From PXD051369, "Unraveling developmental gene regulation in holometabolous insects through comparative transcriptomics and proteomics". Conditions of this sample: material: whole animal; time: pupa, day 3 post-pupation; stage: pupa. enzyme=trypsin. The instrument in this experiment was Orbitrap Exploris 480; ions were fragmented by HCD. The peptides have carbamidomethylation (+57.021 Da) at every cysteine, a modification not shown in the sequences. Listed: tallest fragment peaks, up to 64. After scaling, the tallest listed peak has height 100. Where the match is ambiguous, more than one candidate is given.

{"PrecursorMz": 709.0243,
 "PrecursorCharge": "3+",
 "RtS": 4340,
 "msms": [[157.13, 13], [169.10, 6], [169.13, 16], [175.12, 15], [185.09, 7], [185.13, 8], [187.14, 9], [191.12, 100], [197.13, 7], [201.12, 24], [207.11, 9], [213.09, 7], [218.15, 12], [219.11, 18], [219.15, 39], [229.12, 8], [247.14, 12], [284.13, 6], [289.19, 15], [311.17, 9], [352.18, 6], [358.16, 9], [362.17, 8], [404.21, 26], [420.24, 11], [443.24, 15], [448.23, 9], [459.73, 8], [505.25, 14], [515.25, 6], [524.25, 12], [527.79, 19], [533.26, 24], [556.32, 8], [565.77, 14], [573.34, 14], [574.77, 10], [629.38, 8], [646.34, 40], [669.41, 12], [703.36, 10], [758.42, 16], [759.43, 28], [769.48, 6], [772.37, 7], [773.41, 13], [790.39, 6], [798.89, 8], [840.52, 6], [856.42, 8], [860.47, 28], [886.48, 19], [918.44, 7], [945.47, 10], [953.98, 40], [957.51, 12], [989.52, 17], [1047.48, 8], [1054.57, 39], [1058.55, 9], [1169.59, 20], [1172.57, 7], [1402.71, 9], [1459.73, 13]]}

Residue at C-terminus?
Lysine, K.

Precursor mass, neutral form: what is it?
Using (m/z − 1.00728) × 3, the mass is 2124.051 Da.

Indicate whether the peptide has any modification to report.
No modification to report.

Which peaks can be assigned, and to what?
a(2) at 191.12; y(18)++ at 953.98; y(6) at 646.34; y(7) at 759.43; y(8) at 860.47; y(4) at 404.21; y(2)-NH3 at 201.12; y(5) at 533.26; b(2) at 219.11; y(9) at 989.52; int PV-CO at 169.13; int PVNHG at 505.25; y(14) at 1459.73; y(2) at 218.15; y(13) at 1402.71; int PVN at 311.17; int LED at 358.16; int PVNH at 448.23; y(15)++ at 798.89; int PV at 197.13; y(15)-NH3++ at 790.39; y(5)-H2O at 515.25

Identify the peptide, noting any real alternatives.
AFPVNHGPTSQETLLEDAAK
Estimated confidence: 99%
Probable second peptide in the scan: FVDPAQENLINR, 2+, precursor 708.37. Ions: y(1) at 175.12; b(2) at 247.14; b(3) at 362.17; y(5) at 629.38; y(6) at 758.42; y(7) at 886.48; y(8) at 957.51; y(9) at 1054.57; y(10) at 1169.59